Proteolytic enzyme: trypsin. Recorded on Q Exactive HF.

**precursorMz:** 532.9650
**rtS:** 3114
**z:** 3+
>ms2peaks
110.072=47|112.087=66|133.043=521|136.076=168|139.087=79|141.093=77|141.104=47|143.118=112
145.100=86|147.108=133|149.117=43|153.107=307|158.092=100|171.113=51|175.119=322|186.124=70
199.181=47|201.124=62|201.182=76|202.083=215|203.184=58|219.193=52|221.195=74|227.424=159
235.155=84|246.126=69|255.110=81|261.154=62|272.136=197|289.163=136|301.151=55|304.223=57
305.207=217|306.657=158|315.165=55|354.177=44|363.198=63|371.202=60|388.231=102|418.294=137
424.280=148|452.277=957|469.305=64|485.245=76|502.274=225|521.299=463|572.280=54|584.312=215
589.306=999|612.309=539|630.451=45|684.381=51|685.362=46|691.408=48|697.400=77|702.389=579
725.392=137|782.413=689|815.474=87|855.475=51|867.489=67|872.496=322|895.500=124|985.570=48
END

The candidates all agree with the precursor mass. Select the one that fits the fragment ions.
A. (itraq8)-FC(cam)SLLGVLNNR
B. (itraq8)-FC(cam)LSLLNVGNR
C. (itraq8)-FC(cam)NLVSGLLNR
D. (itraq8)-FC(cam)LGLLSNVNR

Answer: D

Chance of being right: 99%
Fragment assignments:
y1 +R 175.119
y2 +N 289.163
y3 +V 388.231
y4 +N 502.274
y5 +S 589.306
y6 +L 702.389
y7 +L 815.474
y8 +G 872.496
y9 +L 985.570
b1 +(itraq8)-F 452.277
b2 +C(cam) 612.309
b3 +L 725.392
b4 +G 782.413
b5 +L 895.500
y1-NH3 158.092
y2-NH3 272.136
y3-NH3 371.202
y4-NH3 485.245
y5-NH3 572.280
y6-H2O 684.381
y6-NH3 685.362
y8-NH3 855.475
a1 424.280
a2 584.312
a3 697.400
LG-CO internal 143.118
LG internal 171.113
LS internal 201.124
SN internal 202.083
SNV internal 301.151
LSN internal 315.165
imm R-NH3 112.087
imm C(cam) 133.043